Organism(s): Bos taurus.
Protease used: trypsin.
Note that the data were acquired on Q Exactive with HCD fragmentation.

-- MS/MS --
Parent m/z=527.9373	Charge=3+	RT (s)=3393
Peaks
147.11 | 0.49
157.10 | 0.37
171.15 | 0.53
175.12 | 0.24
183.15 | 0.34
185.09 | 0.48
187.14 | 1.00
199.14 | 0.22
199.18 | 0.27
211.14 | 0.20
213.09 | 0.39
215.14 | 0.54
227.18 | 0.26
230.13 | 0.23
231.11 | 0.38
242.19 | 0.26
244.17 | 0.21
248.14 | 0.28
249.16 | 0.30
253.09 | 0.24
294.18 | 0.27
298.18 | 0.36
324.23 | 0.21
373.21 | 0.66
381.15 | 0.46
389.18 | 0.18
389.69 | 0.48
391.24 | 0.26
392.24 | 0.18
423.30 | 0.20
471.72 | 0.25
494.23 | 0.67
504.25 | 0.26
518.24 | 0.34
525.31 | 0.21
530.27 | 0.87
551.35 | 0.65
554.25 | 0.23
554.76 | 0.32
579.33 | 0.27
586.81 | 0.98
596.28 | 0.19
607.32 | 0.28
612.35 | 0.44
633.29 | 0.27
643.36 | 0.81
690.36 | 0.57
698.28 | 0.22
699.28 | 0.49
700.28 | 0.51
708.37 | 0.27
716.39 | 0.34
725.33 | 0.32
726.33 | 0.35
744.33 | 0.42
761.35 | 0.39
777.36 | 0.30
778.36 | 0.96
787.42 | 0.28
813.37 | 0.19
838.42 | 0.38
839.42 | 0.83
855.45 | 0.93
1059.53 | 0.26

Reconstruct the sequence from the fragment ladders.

The precursor ion (m/z 527.9373, charge 3+) has a neutral mass of 1580.790 Da.

Here is the y series, read from the C-terminus and starting from water plus a proton (19.018):
y1 147.11: +128.09 = K
y3 373.21: +226.10 = tentatively E + P, order unknown
y4 504.25: +131.04 = M
y5 633.29: +129.04 = E
y6 761.35: +128.06 = Q
Intact peptide (MH+) less the final y ion: 820.45 = a stretch of undetermined residues

Series: b; read from: N-terminus; start: a proton (1.007):
b2 253.09: +252.08 = tentatively D + H, order unknown
b3 381.15: +128.06 = Q
b4 494.23: +113.08 = L/I
b5 607.32: +113.09 = L/I
b6 708.37: +101.05 = T

The complement of y 761.35 lies 113.08 from b 708.37: L/I

Sequence with mass gaps: [gap 252.08]QLLTLQEM[gap 226.10]K. Mass does not tell L from I, so L stands for either.

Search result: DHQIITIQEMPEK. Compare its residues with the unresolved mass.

DH accounts for the 252.08 gap (calc. 252.086).
PE accounts for the 226.10 gap (calc. 226.095).
Peptide mass: 1580.787 Da (calculated).

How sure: high, 99%
Matched peaks: 494.23 (b4) | 373.21 (y3) | 690.36 (b6-H2O) | 147.11 (y1) | 381.15 (b3) | 744.33 (y6-NH3) | 761.35 (y6) | 607.32 (b5) | 708.37 (b6) | 579.33 (a5) | 633.29 (y5) | 504.25 (y4) | 253.09 (b2)